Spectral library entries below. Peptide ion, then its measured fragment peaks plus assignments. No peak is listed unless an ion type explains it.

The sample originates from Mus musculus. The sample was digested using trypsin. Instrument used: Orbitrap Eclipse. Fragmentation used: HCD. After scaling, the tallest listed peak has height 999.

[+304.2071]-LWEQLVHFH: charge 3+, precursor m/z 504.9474
110.071 <224> <immonium H>
120.081 <125> <immonium F>
156.077 <290> <y1>
159.092 <518> <immonium W>
237.134 <113> <int VH>
285.135 <260> <y2-H2O>
303.145 <322> <y2>
305.214 <237> <whole tag>
350.219 <187> <int LVH>
382.198 <65> <y6-NH3++>
384.203 <150> <int VHF>
390.304 <197> <a1>
418.299 <999> <b1>
440.204 <253> <y3>
539.272 <129> <y4>
576.383 <78> <a2>
604.376 <401> <b2>
652.356 <102> <y5>
733.420 <406> <b3>
763.389 <98> <y6-NH3>
861.478 <259> <b4>
Reliability: secure, 99%

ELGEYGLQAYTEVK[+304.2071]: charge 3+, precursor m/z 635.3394
136.076 <395> <immonium Y>
187.072 <172> <int GE>
203.103 <78> <int TE-CO>
215.139 <192> <a2>
225.124 <85> <b2-H2O>
231.098 <77> <int TE>
242.150 <43> <int LQ>
243.134 <37> <b2>
299.172 <41> <int GLQ>
305.215 <82> <whole tag>
350.135 <55> <int GEY>
407.157 <46> <int GEYG>
411.188 <68> <b4-H2O>
451.320 <999> <y1>
462.235 <40> <int YGLQ>
550.389 <511> <y2>
631.273 <74> <b6-H2O>
649.284 <47> <b6>
661.421 <41> <y3-H2O>
679.432 <201> <y3>
780.479 <200> <y4>
925.532 <44> <y5-H2O>
943.543 <51> <y5>
961.463 <39> <b9>
Reliability: secure, 99%